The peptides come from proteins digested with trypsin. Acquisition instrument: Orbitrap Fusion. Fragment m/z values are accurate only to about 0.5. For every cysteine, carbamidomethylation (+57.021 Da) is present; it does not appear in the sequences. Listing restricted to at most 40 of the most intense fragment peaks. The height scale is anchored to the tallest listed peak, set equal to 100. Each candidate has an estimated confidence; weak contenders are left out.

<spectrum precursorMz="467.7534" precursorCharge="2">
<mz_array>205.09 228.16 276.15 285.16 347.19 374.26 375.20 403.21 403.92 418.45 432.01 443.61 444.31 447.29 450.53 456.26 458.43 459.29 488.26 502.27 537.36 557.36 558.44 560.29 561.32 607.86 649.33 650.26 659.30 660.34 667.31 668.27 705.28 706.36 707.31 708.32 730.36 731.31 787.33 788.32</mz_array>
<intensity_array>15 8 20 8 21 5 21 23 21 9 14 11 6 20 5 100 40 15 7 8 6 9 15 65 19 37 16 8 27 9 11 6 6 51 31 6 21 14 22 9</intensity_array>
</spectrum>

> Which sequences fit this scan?
1. FGAVIQDGK: 0.99

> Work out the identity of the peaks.
205.09 b2, 276.15 b3, 347.19 a4, 375.20 b4, 447.29 y4, 458.43 prec-H2O(2+), 488.26 b5, 560.29 y5, 561.32 y5 isotope, 659.30 y6, 660.34 y6 isotope, 730.36 y7, 787.33 y8

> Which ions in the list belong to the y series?
y4, y5, y6, y7 and y8.

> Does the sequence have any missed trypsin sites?
Missed sites: 0.

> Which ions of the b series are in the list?
b2, b3, b4 and b5.